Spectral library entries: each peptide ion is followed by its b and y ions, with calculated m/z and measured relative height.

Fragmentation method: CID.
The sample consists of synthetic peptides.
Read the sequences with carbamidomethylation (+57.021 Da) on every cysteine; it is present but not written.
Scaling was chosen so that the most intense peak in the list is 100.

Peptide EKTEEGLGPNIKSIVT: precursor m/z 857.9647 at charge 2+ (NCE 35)
  258.14   1 b2
  488.24   3 b4
  521.32   2 y10++
  547.34   12 y5
  617.28   6 b5
  648.84   2 b12++
  660.43   4 y6
  674.30   7 b6
  678.87   2 y13++
  692.36   8 b13++
  729.40   2 y14++
  748.90   36 b14++
  774.47   3 y7
  787.38   17 b7
  793.44   9 y15++
  798.44   100 b15++
  844.40   6 b8
  871.52   5 y8
  928.55   25 y9
  1041.63   4 y10
  1055.50   5 b10
  1098.65   18 y11
  1168.58   17 b11
  1227.69   6 y12
  1296.68   10 b12
  1356.74   3 y13
  1383.71   1 b13
  1457.78   7 y14
  1496.80   2 b14

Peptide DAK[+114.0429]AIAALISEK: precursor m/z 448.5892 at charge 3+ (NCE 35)
  147.11   10 y1
  187.07   5 b2
  215.11   1 b3++
  238.64   4 y4++
  250.63   2 b4++
  276.16   18 y2
  295.18   15 y5++
  307.17   14 b5++
  330.70   26 y6++
  342.69   26 b6++
  363.19   47 y3
  366.22   30 y7++
  378.21   45 b7++
  422.76   6 y8++
  429.21   21 b3
  434.75   65 b8++
  458.28   5 y9++
  476.27   100 y4
  491.29   19 b9++
  500.25   11 b4
  534.81   7 b10++
  579.35   19 y10++
  589.36   46 y5
  599.33   4 b11++
  613.33   25 b5
  614.87   11 y11++
  660.39   30 y6
  684.37   17 b6
  731.43   29 y7
  755.40   26 b7
  844.51   2 y8
  868.49   10 b8

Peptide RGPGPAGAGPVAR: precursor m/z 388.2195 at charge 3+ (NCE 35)
  221.64   18 y4++
  233.13   5 b5++
  246.16   3 y2
  250.15   18 y5++
  268.65   11 b6++
  285.67   6 y6++
  297.16   13 b7++
  314.18   15 y7++
  332.68   79 b8++
  345.22   3 y3
  361.19   100 b9++
  368.20   4 b4
  442.28   44 y4
  459.25   2 b11++
  494.77   1 b12++
  499.30   54 y5
  536.29   10 b6
  570.34   4 y6
  593.32   7 b7
  627.36   10 y7
  664.35   7 b8
  698.39   1 y8
  721.37   5 b9

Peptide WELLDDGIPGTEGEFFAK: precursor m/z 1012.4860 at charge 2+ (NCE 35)
  316.13   2 b2
  429.21   2 b3
  512.29   1 y4
  542.30   2 b4
  657.32   4 b5
  698.35   3 y6
  772.35   3 b6
  827.39   5 y7
  829.37   7 b7
  854.93   3 y16++
  919.45   1 y17++
  942.46   27 b8
  985.46   4 y9
  1082.52   100 y10
  1195.60   4 y11
  1197.58   1 b11
  1252.62   9 y12
  1326.62   2 b12
  1367.65   8 y13
  1482.67   8 y14
  1595.76   2 y15
  1708.84   1 y16

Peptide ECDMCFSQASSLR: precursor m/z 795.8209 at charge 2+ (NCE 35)
  288.20   10 y2
  290.08   3 b2
  331.19   3 y6++
  375.24   33 y3
  405.11   3 b3
  448.24   3 y8++
  462.27   80 y4
  528.25   3 y9++
  533.30   100 y5
  536.15   13 b4
  593.77   7 y10++
  651.28   10 y11++
  661.36   53 y6
  696.18   17 b5
  731.30   43 y12++
  748.39   100 y7
  843.25   13 b6
  895.46   87 y8
  930.28   7 b7
  1055.49   87 y9
  1058.34   20 b8
  1129.37   20 b9
  1186.53   10 y10
  1216.41   10 b10
  1301.56   17 y11
  1303.44   3 b11
  1416.52   7 b12